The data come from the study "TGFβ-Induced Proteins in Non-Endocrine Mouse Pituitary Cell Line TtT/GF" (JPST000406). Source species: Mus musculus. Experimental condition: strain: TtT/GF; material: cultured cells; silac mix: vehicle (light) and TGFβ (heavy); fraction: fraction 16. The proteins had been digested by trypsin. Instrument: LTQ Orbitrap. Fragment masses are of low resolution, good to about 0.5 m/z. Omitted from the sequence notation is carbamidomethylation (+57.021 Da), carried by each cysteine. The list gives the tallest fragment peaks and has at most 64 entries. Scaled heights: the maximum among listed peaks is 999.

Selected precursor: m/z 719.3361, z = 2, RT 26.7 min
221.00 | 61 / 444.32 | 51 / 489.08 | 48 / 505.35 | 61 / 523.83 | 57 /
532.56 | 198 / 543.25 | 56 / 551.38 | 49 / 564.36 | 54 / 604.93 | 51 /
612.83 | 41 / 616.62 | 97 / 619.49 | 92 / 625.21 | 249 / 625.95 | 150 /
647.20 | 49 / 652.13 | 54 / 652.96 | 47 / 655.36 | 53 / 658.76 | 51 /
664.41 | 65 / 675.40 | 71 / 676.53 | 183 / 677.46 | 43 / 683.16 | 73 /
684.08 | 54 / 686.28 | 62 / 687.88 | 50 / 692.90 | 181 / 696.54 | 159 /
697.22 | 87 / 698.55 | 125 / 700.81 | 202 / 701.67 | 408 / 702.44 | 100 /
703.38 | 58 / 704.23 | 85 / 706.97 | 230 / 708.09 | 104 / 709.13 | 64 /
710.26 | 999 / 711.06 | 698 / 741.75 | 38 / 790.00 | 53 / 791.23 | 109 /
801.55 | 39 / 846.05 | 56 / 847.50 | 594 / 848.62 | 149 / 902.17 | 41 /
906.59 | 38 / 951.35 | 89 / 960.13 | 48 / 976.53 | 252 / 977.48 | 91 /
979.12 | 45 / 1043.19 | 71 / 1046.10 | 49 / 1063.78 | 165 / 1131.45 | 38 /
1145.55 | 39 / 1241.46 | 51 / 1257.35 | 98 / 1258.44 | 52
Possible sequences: {"GMWSEGNGSHTIR[Label:13C(6)]": "very high"}
Mass error: +1.0 ppm; Matched intensity: 39%; Bond coverage: 6 of 12; Protein match: Staphylococcal nuclease domain-containing protein 1 (Snd1, Q78PY7); Taxon: Mus musculus; Stretches of unproven order: G1-W3, G6-N7, H10-R13
What each peak is:
221.00 | 61 (none) / 444.32 | 51 (b4-H2O) / 489.08 | 48 (y9^2+) / 505.35 | 61 (none) / 523.83 | 57 (none) /
532.56 | 198 (y4 or y10^2+) / 543.25 | 56 (none) / 551.38 | 49 (none) / 564.36 | 54 (none) / 604.93 | 51 (none) /
612.83 | 41 (none) / 616.62 | 97 (y11-H2O^2+) / 619.49 | 92 (y5) / 625.21 | 249 (none) / 625.95 | 150 (none) /
647.20 | 49 (none) / 652.13 | 54 (none) / 652.96 | 47 (none) / 655.36 | 53 (none) / 658.76 | 51 (none) /
664.41 | 65 (none) / 675.40 | 71 (none) / 676.53 | 183 (y6) / 677.46 | 43 (y6 isotope) / 683.16 | 73 (none) /
684.08 | 54 (none) / 686.28 | 62 (none) / 687.88 | 50 (none) / 692.90 | 181 (none) / 696.54 | 159 (none) /
697.22 | 87 (none) / 698.55 | 125 (none) / 700.81 | 202 (none) / 701.67 | 408 (none) / 702.44 | 100 (none) /
703.38 | 58 (none) / 704.23 | 85 (none) / 706.97 | 230 (none) / 708.09 | 104 (none) / 709.13 | 64 (none) /
710.26 | 999 (prec-H2O^2+) / 711.06 | 698 (none) / 741.75 | 38 (none) / 790.00 | 53 (none) / 791.23 | 109 (none) /
801.55 | 39 (b8-H2O) / 846.05 | 56 (none) / 847.50 | 594 (y8) / 848.62 | 149 (y8 isotope) / 902.17 | 41 (none) /
906.59 | 38 (b9) / 951.35 | 89 (none) / 960.13 | 48 (none) / 976.53 | 252 (y9) / 977.48 | 91 (y9 isotope) /
979.12 | 45 (none) / 1043.19 | 71 (none) / 1046.10 | 49 (none) / 1063.78 | 165 (y10) / 1131.45 | 38 (none) /
1145.55 | 39 (none) / 1241.46 | 51 (none) / 1257.35 | 98 (none) / 1258.44 | 52 (none)